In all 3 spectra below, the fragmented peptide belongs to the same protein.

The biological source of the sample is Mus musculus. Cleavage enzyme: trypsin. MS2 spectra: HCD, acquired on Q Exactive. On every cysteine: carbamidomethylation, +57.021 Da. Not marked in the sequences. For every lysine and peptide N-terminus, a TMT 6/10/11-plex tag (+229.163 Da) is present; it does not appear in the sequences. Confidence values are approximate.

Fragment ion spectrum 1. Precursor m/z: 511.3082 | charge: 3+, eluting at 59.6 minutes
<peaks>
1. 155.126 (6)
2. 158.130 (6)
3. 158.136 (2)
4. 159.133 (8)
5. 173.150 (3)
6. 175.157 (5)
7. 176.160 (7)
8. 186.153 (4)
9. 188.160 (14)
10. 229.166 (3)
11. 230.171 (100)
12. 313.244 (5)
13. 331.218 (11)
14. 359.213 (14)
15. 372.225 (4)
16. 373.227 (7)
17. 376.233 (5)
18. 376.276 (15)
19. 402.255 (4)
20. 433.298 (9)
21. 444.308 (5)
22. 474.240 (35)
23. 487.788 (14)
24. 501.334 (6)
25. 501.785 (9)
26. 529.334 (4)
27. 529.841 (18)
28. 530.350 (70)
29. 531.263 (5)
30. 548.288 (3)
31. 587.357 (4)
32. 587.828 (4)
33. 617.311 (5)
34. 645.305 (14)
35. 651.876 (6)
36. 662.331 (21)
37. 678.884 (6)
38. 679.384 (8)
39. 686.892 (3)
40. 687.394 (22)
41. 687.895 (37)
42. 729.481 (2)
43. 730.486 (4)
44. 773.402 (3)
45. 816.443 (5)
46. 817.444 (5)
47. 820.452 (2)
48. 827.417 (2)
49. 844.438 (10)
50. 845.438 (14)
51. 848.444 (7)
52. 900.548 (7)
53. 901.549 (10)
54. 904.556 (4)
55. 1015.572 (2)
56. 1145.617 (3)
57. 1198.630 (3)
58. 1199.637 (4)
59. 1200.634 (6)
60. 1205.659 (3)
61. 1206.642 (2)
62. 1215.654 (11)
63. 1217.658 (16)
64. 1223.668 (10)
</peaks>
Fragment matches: y(1) +K 376.276, y(2) +G 433.298, y(3) +P 530.350, y(4) 2+ +K 444.308, y(5) 2+ +N 501.334, y(6) 2+ +G 529.841, y(7) 2+ +D 587.357, b(1) +E 359.213, b(2) +D 474.240, b(3) +G 531.263, b(4) +N 645.305, b(5) 2+ +K 501.785, a(1) 331.218, a(4) 617.311, int. GNK 529.334, intact tag 230.171
Likeliest peptide: EDGNKPGK 0.99

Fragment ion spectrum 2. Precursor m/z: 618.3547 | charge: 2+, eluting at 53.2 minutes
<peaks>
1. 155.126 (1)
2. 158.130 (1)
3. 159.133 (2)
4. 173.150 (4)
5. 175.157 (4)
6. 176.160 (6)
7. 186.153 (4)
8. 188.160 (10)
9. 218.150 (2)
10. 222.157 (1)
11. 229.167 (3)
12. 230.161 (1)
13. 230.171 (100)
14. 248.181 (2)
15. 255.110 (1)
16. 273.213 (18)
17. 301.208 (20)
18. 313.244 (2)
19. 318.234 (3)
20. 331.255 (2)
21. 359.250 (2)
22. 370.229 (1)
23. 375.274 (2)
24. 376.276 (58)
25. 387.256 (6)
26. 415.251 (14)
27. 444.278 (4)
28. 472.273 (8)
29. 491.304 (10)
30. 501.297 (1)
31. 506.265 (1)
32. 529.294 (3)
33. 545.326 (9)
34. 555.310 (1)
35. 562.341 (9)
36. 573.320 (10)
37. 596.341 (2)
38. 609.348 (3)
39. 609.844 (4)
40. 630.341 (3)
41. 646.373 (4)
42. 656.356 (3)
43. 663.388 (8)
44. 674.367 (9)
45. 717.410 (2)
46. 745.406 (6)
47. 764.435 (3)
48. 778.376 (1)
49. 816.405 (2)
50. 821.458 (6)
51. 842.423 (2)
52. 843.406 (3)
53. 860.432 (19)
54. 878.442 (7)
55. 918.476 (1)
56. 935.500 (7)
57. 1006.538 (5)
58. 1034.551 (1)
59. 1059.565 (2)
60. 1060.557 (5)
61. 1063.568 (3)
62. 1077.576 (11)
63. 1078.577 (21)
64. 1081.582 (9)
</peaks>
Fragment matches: y(1) +K 376.276, y(2) +D 491.304, y(3) +A 562.341, y(4) +T 663.388, y(5) +T 764.435, y(6) +G 821.458, y(7) +N 935.500, b(1) +A 301.208, b(2) +N 415.251, b(3) +G 472.273, b(4) +T 573.320, b(5) +T 674.367, b(6) +A 745.406, b(7) +D 860.432, y(1)-NH3 359.250, y(7)-NH3 918.476, b(4)-H2O 555.310, b(5)-H2O 656.356, b(7)-H2O 842.423, b(7)-NH3 843.406, a(1) 273.213, a(2) 387.256, a(3) 444.278, a(4) 545.326, a(5) 646.373, a(6) 717.410, precursor-H2O 2+ 609.348, precursor-NH3 2+ 609.844, intact tag 230.171
Likeliest peptide: ANGTTADK 0.99

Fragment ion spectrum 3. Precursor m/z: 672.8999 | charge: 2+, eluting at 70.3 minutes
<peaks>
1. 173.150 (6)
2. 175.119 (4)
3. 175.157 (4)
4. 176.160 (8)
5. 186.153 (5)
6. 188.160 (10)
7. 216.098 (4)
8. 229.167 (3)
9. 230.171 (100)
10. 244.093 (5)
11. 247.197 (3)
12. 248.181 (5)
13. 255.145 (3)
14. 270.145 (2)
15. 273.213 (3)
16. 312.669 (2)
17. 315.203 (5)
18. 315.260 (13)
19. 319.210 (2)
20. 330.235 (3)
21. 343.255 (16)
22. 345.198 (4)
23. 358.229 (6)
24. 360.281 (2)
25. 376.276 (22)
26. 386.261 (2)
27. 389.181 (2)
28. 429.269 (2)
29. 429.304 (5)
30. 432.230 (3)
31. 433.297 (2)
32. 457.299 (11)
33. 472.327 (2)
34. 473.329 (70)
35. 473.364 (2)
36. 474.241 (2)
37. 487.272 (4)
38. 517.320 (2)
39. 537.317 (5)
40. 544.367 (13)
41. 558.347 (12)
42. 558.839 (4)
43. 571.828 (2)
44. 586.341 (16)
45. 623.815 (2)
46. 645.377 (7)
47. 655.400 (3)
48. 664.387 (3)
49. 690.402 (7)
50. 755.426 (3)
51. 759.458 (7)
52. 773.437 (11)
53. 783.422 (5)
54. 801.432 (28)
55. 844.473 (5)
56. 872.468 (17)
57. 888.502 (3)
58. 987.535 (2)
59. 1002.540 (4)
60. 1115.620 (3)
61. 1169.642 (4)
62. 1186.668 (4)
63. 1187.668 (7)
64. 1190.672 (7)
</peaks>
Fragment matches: y(1) +K 376.276, y(2) +P 473.329, y(3) +A 544.367, y(5) +SQ 759.458, y(6) +E 888.502, y(7) +N 1002.540, b(1) +L 343.255, b(2) +N 457.299, b(3) +E 586.341, b(5) +SQ 801.432, b(6) +A 872.468, y(4)-NH3 655.400, b(5)-H2O 783.422, a(1) 315.260, a(2) 429.304, a(3) 558.347, a(5) 773.437, a(6) 844.473, precursor-NH3 2+ 664.387, int. SQ 216.098, int. NE 244.093, intact tag 230.171
Likeliest peptide: LNESQAPK 0.99

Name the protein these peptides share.
Immunoglobulin G-binding protein A (spa, P38507, Staphylococcus aureus).

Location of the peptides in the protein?
LNESQAPK (146-153), EDGNKPGK (337-344), ANGTTADK (429-436).

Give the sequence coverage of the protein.
They account for 24 of the protein's 508 residues (5%).